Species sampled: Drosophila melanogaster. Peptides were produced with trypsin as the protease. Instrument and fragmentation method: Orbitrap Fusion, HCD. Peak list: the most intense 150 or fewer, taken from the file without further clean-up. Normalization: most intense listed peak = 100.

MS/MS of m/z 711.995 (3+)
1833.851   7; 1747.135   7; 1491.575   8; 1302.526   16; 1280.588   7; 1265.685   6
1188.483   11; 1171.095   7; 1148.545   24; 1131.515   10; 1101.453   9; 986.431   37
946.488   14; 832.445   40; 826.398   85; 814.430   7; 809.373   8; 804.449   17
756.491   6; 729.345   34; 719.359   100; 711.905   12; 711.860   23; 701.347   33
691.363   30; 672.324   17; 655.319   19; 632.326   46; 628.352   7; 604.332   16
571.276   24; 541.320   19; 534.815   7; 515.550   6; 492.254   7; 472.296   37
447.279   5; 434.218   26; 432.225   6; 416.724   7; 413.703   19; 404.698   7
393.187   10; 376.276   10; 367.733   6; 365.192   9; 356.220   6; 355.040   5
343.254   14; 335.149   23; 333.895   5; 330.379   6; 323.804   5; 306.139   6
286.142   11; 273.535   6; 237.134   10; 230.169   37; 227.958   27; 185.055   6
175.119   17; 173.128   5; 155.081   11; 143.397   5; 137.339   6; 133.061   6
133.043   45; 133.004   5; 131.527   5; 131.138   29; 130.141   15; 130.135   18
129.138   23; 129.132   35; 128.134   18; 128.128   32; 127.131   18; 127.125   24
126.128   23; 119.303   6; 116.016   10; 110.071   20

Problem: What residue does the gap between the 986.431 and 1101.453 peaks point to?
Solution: With a residue mass of 115.027, aspartate (D) matches the gap of 115.022.

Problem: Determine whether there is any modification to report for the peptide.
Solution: Yes. To be listed: a TMT 6/10/11-plex tag on the N-terminus, carbamidomethylation on C3, carbamidomethylation on C9 and carbamidomethylation on C15.

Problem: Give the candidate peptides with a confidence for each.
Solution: [TMT6plex]-IEC[Carbamidomethyl]SINSDC[Carbamidomethyl]PGTHVC[Carbamidomethyl]R, near certain

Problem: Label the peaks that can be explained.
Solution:
y1	175.119
y2	335.149
y3	434.218
y4	571.276
y4++	286.142
y5	672.324
y6	729.345
y7	826.398
y7++	413.703
y8	986.431
y9	1101.453
y10	1188.483
y11	1302.526
b1	343.254
b2	472.296
b3	632.326
b4	719.359
b5	832.445
b6	946.488
b8	1148.545
y7-NH3	809.373
y7-H2O++	404.698
b4-H2O	701.347
b5-H2O	814.430
b8-NH3	1131.515
a3	604.332
a4	691.363
a5	804.449
int. PG	155.081
int. HV	237.134
int. PGTH	393.187
int. PGTHV	492.254
H immonium	110.071
C(cam) immonium	133.043
tag ion	230.169
tag reporter	126.128
tag reporter	127.125
tag reporter	127.131
tag reporter	128.128
tag reporter	128.134
tag reporter	129.132
tag reporter	129.138
tag reporter	130.135
tag reporter	130.141
tag reporter	131.138

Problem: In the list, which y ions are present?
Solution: y1, y2, y3, y4, y5, y6, y7, y8, y9, y10 and y11.

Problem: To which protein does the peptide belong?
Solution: Dumpy, isoform Q (dpy, M9PB30), residues 22224 to 22239.